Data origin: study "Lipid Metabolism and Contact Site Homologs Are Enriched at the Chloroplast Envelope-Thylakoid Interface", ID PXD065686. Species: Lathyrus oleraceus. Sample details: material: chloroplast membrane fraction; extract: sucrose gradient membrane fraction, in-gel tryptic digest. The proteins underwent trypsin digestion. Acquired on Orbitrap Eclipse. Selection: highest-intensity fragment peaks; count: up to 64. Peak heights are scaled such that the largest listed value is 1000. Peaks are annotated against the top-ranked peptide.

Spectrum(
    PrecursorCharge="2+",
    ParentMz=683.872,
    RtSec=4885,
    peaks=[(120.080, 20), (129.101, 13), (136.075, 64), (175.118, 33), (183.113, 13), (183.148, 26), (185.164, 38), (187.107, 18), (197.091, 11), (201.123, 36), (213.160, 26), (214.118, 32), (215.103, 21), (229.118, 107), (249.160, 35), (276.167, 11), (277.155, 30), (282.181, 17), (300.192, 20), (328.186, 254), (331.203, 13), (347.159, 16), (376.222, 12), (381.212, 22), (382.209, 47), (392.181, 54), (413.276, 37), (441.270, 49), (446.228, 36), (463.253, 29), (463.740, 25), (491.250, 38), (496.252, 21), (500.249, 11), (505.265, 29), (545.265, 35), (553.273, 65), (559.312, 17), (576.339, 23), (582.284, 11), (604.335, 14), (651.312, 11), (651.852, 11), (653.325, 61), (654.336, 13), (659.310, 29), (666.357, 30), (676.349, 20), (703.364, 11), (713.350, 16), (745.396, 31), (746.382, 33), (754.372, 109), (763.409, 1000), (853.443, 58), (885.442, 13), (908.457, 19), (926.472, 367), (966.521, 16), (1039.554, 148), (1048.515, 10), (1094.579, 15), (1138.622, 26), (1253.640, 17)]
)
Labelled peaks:
mz,ion
175.118,y1
276.167,y2
496.252,y4
553.273,y5
666.357,y6
763.409,y7
382.209,y7(2+)
926.472,y8
463.740,y8(2+)
1039.554,y9
1138.622,y10
1253.640,y11
229.118,b2
328.186,b3
441.270,b4
604.335,b5
745.396,y7-H2O
746.382,y7-NH3
908.457,y8-H2O
201.123,a2
300.192,a3
413.276,a4
576.339,a5
185.164,int. VL-CO
187.107,int. DV-CO
213.160,int. VL
215.103,int. DV
249.160,int. LY-CO
277.155,int. LY
376.222,int. VLY
491.250,int. DVLY
136.075,imm. Y
Possible peptides:
1) LDVLYPIGGYTR | 0.99
Modified residues: none | Intensity explained: 77% | Backbone bonds with an ion: 10 of 11 | Source protein: PsbP domain-containing protein 7 (KIW84_064069, A0A9D4WB77) | Residues: 88-99 | Species: Pisum sativum | Order not fixed by the main ion series: G9-Y10
Likely co-fragmented peptide: VNLSNANLEGALVTGNTSFK/3 at m/z 683.69, with b2 214.118, y3 381.212, y6 653.325, y7 754.372, y8 853.443, y9 966.521, y11 1094.579